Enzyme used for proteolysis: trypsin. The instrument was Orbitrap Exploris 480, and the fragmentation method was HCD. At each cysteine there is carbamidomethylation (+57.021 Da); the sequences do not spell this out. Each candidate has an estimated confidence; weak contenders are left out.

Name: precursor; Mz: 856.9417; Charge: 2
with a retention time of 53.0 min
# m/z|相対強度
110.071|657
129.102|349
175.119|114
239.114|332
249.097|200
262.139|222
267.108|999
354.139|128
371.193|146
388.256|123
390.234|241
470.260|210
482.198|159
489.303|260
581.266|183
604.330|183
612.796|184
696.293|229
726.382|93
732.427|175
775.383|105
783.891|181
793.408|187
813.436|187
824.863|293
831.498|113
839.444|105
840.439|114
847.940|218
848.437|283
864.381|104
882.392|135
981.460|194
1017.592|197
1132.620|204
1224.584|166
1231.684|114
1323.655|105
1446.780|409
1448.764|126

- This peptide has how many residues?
  15 residues in total.

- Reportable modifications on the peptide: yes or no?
  No modification to report.

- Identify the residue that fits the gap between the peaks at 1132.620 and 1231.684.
  The difference is 99.064, which corresponds to valine (V), residue mass 99.068.

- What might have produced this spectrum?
  HESQVDSVVKDVKDK
Certainty: 99%

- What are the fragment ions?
  y2 = 262.139 | y3 = 390.234 | y4 = 489.303 | y5 = 604.330 | y6 = 732.427 | y7 = 831.498 | y9 = 1017.592 | y10 = 1132.620 | y11 = 1231.684 | y13 = 1446.780 | b2 = 267.108 | b3 = 354.139 | b4 = 482.198 | b5 = 581.266 | b6 = 696.293 | b8 = 882.392 | b9 = 981.460 | b11 = 1224.584 | b11 2+ = 612.796 | b12 = 1323.655 | b13 2+ = 726.382 | b14 2+ = 783.891 | y1-H2O = 129.102 | b2-H2O = 249.097 | b8-H2O = 864.381 | b14-NH3 2+ = 775.383 | a2 = 239.114 | precursor-H2O 2+ = 847.940 | precursor-NH3 2+ = 848.437 | immonium H = 110.071

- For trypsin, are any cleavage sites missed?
  The enzyme failed to cut after K10 and K13, giving a count of 2.

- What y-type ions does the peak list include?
  y2, y3, y4, y5, y6, y7, y9, y10, y11 and y13.